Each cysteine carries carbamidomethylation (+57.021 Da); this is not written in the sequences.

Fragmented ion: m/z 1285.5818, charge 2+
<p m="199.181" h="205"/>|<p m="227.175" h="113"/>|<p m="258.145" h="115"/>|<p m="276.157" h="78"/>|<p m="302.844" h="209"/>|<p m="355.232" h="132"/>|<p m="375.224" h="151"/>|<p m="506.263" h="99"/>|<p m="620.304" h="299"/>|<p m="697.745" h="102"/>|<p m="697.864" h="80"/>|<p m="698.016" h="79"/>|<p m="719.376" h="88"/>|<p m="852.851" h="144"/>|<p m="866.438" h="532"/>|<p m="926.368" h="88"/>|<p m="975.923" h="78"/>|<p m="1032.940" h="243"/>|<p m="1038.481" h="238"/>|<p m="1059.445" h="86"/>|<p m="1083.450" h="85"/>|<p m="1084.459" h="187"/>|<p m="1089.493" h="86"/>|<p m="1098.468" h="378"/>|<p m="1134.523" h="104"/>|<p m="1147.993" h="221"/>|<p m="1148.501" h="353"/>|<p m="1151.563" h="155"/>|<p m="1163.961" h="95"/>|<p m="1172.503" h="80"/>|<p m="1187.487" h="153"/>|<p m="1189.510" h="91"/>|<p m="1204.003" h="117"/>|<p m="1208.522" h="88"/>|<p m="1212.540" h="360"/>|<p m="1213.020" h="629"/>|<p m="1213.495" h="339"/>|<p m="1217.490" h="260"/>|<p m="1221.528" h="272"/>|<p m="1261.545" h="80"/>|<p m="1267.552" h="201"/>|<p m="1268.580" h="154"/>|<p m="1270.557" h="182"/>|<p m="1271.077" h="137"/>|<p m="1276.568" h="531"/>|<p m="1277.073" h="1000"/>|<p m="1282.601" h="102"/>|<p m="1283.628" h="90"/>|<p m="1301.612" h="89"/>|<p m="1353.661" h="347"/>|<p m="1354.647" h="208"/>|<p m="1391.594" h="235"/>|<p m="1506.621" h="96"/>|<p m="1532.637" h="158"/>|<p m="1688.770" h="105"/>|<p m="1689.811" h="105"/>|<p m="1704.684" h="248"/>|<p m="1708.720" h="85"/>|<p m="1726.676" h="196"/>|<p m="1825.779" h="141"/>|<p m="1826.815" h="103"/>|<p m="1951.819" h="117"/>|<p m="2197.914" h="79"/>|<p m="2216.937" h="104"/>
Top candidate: ILQSSSEVGYDAMLGDFVNMVEK with a potassium ion in place of a proton (+37.956 Da); the site is not settled
Assignment confidence: 0.90
Annotated peaks: 199.181 -> a2 | 227.175 -> b2 | 258.145 -> y2-H2O | 276.157 -> y2 | 355.232 -> b3 | 375.224 -> y3 | 506.263 -> y4 | 620.304 -> y5 | 719.376 -> y6 | 866.438 -> y7 | 1038.481 -> y9 | 1134.523 -> y10-NH3 | 1151.563 -> y10 | 1163.961 -> y21-NH3++ | 1172.503 -> y21++ | 1189.510 -> a11 | 1217.490 -> b11 | 1270.557 -> b12-H2O | 1276.568 -> prec-H2O++ | 1277.073 -> prec-NH3++ | 1282.601 -> y11 | 1353.661 -> y12 | 1506.621 -> y13 | 1532.637 -> b14 | 1704.684 -> b16 | 1708.720 -> y15-H2O | 1825.779 -> y16 | 2197.914 -> y20-H2O

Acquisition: Source species: Mus musculus. Sample details: strain: C57BL/6; material: jejunum enterocytes. Digested with trypsin. The experiment used HCD for fragmentation.